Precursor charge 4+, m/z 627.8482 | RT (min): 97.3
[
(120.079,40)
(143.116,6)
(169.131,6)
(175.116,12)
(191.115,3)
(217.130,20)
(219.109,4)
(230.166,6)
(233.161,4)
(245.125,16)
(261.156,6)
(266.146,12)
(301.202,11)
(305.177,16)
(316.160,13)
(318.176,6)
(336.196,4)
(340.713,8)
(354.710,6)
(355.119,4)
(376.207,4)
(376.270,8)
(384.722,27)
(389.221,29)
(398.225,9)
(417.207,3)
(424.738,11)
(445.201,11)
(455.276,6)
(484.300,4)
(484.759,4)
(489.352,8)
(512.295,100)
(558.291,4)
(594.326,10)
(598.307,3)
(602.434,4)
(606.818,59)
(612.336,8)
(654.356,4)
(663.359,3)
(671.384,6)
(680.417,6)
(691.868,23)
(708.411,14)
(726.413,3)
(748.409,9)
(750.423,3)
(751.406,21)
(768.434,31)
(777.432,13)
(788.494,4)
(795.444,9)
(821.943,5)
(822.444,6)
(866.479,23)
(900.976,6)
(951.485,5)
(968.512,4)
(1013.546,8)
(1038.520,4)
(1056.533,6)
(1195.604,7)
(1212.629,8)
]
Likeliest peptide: (+229.16)-APGGPVSAFLGIPFAEPPVGSRR, probability 0.99
PTMs: a TMT 6/10/11-plex tag on the N-terminus | Formula: C113[13C]4H183N30[15N]O30 | Precursor mass error: -8.6 ppm | Bond coverage: 15 of 22 | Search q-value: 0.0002 | Neutral mass: 2507.364 Da | Stretches of unproven order: P2-G3, P5-V6, A15-E16, P18-R22
Ions assigned:
y1	175.12
y6	671.38
y6²⁺	336.20
y7	768.43
y7²⁺	384.72
y9	968.51
y9²⁺	484.76
y10²⁺	558.29
y11	1212.63
y11²⁺	606.82
y12²⁺	663.36
y13²⁺	691.87
y14²⁺	748.41
y15²⁺	821.94
y17²⁺	900.98
b1	301.20
b3	455.28
b4	512.30
b6	708.41
b7	795.44
b8	866.48
b9	1013.55
y6-NH3	654.36
y7-H2O	750.42
y7-NH3	751.41
y7-NH3²⁺	376.21
y9-NH3	951.49
y11-NH3	1195.60
y11-NH3²⁺	598.31
b7-H2O	777.43
a4	484.30
a6	680.42
AF-CO internal	191.12
PF-CO internal	217.13
AF internal	219.11
FL-CO internal	233.16
PF internal	245.13
FL internal	261.16
PFA internal	316.16
FLG internal	318.18
PFAE internal	445.20
PPVGSR internal	594.33
immonium F	120.08
intact tag	230.17
y15²⁺ iso1	822.44

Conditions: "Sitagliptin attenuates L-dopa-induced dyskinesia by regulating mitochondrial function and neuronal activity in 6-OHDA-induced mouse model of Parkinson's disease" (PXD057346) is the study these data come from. The origin of the sample is Mus musculus. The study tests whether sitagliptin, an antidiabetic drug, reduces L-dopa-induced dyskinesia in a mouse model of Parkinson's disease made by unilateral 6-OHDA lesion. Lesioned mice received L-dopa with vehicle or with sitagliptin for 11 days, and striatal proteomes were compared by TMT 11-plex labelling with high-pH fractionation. Digestion was done with trypsin. Spectra from Orbitrap Exploris 240, fragmentation method HCD.